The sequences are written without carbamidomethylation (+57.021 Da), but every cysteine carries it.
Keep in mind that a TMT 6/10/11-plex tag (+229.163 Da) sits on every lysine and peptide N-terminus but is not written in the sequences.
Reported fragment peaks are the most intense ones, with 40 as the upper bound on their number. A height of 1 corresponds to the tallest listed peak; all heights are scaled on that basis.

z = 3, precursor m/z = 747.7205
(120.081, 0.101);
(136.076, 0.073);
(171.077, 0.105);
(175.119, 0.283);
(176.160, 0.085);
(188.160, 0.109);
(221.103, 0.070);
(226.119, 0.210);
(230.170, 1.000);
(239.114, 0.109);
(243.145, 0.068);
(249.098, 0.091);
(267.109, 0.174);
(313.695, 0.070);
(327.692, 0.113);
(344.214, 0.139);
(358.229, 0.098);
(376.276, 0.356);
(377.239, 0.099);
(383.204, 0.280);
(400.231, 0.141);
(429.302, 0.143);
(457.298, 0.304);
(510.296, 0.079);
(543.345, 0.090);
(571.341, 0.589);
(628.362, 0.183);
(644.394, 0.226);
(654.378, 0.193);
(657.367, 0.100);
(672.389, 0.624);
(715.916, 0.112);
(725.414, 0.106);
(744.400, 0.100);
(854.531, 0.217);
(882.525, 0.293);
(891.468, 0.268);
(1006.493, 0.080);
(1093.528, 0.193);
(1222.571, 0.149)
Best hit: GGLNTPLHESDFSGVTPQR [99%]
Mods: only the fixed ones
Error: +0.4 ppm
Intensity explained: 79%
Neutral mass: 2240.140 Da
Order not fixed by the main ion series: G1-G2, P6-L7, G14-T16, P17-Q18
Peak identities:
mz,ion
175.12,y1 +R
400.23,y3 +PQ
657.37,y6 +GVT
744.40,y7 +S
891.47,y8 +F
1006.49,y9 +D
1093.53,y10 +S
1222.57,y11 +E
344.21,b2 +GG
457.30,b3 +L
571.34,b4 +N
672.39,b5 +T
882.53,b7 +PL
510.30,b8(2+) +H
383.20,y3-NH3
654.38,b5-H2O
429.30,a3
543.35,a4
644.39,a5
854.53,a7
226.12,internal-PQ
239.11,internal-HE-CO
249.10,internal-HE-H2O
267.11,internal-HE
120.08,immonium F
230.17,tag ion

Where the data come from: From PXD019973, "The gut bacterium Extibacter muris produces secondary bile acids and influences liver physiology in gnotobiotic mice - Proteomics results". Organism(s): Mus musculus. The sample: material: liver. enzyme=trypsin. The mass spectrometer used for acquisition was Q Exactive HF.